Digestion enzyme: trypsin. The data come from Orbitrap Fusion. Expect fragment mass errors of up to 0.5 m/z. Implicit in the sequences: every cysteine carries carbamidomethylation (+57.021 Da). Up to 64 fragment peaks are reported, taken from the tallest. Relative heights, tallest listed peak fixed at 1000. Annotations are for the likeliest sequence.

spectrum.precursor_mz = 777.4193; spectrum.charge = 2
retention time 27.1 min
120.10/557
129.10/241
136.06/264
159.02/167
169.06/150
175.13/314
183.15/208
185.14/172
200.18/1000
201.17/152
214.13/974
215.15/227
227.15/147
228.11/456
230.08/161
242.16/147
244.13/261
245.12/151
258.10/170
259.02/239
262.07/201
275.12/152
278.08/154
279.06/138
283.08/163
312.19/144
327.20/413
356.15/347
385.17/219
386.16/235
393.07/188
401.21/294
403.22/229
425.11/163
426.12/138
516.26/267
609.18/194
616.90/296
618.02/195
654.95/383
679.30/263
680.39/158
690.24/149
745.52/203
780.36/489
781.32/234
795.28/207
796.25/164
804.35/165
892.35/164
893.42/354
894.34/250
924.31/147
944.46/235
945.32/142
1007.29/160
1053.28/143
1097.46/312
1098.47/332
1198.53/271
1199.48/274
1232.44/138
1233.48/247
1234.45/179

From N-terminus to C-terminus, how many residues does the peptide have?
A total of 13 residues.

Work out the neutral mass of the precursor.
It is 1552.824 Da, since (m/z − 1.00728) × 2 gives that value.

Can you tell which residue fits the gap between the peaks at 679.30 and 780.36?
Difference 101.06, in line with threonine (T) (residue mass 101.05).

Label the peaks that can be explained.
275.12 = y(2) +QK, 403.22 = y(3) +Q, 516.26 = y(4) +L, 679.30 = y(5) +Y, 780.36 = y(6) +T, 893.42 = y(7) +I, 1097.46 = y(9) +GF, 1198.53 = y(10) +T, 228.11 = b(2) +NL, 356.15 = b(3) +Q, 258.10 = y(2)-NH3, 385.17 = y(3)-H2O, 386.16 = y(3)-NH3, 654.95 = y(11)-H2O^2, 200.18 = a(2), 120.10 = Imm-F, 136.06 = Imm-Y, 781.32 = y(6) 13C, 894.34 = y(7) 13C

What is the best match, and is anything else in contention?
* NLQTGFITYLQQK - very strong, 99%

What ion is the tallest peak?
m/z 200.18 is identified as a(2), representing the first 2 residues (NL), charge 1+, minus CO.